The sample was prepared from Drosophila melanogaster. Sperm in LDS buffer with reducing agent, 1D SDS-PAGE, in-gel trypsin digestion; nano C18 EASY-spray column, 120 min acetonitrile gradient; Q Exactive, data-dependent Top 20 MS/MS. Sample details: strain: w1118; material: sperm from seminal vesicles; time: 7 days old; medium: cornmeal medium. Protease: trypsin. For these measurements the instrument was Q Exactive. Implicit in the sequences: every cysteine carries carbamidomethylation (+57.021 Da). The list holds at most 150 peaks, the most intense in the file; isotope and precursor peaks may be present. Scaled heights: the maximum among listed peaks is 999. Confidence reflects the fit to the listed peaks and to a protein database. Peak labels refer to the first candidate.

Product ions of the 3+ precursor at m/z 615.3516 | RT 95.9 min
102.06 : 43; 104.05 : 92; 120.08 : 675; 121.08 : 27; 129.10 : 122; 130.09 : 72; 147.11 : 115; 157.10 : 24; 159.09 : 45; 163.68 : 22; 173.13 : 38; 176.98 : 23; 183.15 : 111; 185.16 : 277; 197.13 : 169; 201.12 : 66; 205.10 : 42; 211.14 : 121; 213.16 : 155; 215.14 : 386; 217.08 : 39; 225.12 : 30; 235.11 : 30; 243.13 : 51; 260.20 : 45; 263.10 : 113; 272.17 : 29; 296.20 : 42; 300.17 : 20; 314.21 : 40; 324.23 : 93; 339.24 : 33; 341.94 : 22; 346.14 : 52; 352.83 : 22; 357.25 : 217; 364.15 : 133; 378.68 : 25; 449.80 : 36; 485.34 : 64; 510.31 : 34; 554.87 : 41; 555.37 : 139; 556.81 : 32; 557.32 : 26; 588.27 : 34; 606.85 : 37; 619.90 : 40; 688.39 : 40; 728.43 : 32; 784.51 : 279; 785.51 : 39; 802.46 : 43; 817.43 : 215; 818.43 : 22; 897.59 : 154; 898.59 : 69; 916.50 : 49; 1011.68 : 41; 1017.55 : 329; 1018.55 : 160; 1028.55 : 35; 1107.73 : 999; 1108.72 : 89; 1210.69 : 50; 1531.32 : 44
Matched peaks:
1107.73,y9
120.08,Imm-F
215.14,a2
784.51,y6
357.25,y3
897.59,y7
364.15,FDT internal
129.10,y1-H2O
211.14,PL internal
147.11,y1
263.10,FD internal
183.15,PL-CO internal
324.23,PLI internal
104.05,Imm-M
1108.72,y9+i
130.09,y1-NH3
898.59,y7+i
485.34,y4
346.14,FDT-H2O internal
243.13,b2
159.09,Imm-W
260.20,y2
102.06,a1
619.90,y10^2
217.08,DT internal
785.51,y6+i
588.27,b5-H2O
339.24,y3-H2O
225.12,b2-H2O
235.11,FD-CO internal
121.08,Imm-F+i
300.17,IW internal
Plausible peptides:
* ELFDTMPLIWLKPLK	0.99
Modified residues: none | Intensity explained: 65% | Backbone bonds with an ion: 9 of 14 | Protein: Dynein axonemal heavy chain 7 (Dhc36C, A0A6H2EJG3) | Organism: Drosophila melanogaster | Neutral mass: 1843.033 Da
Probable co-eluting peptide: VLTVEEEVALK/2 at m/z 615.36, with b2 213.16, b3 314.21, y6 688.39, y7 817.43, y8 916.50